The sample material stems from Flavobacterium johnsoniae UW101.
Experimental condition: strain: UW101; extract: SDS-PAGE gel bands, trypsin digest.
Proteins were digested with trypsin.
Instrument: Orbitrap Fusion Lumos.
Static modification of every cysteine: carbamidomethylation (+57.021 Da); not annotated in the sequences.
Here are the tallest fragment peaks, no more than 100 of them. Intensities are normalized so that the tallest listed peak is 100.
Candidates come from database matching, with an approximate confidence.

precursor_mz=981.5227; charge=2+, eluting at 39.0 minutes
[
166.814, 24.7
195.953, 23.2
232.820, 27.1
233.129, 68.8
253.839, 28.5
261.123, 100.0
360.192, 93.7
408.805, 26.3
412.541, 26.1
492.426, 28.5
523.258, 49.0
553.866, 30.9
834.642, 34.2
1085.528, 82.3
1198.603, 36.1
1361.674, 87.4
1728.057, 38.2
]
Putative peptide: KLPYVYIYNDTNLAFK
Certainty: about even, 60%
Other candidates: something else [about even, 40%]
Labelled peaks: y(9) 1085.528, y(10) +I 1198.603, y(11) +Y 1361.674, internal PYV 360.192, internal PYVY 523.258